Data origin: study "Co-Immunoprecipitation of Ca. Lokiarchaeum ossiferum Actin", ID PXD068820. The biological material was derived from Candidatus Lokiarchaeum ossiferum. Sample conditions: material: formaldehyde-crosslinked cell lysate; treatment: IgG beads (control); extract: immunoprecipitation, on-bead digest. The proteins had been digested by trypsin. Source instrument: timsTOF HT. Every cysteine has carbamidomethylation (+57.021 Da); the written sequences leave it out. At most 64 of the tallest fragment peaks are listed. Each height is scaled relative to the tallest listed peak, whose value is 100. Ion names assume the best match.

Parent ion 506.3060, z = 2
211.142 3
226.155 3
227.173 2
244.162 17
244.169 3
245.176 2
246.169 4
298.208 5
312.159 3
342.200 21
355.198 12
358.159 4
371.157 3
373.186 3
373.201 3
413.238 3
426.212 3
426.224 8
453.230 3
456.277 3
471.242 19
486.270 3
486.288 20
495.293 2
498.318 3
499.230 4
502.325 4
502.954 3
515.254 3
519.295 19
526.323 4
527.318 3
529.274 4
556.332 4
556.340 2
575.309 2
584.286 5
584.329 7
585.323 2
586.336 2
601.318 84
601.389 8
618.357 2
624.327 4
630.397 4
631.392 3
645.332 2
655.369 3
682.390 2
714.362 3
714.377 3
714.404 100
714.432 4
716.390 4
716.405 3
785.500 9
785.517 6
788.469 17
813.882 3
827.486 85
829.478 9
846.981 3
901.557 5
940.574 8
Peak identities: [(226.155, "y2-H2O"), (227.173, "int LL"), (244.162, "y2"), (298.208, "b3"), (342.200, "int LID"), (355.198, "y3-H2O"), (358.159, "int DLE"), (373.201, "y3"), (471.242, "int IDLE"), (486.288, "y4"), (526.323, "b5"), (584.286, "y5-NH3"), (601.318, "y5"), (714.404, "y6"), (827.486, "y7"), (940.574, "y8")]
Candidate sequences:
* ALLIDLEPK (very high)
Mods: none
Calculated monoisotopic mass: 1010.6012 Da
Intensity explained: 66%
Bonds covered: 7 of 8
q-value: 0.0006
Protein: Tubulin-like protein CetZ (NEF87_000709, A0ABY6HLN9)
Protein positions: 62-70
Precursor neutral mass: 1010.597 Da
Residues whose order the peaks leave open: P8-K9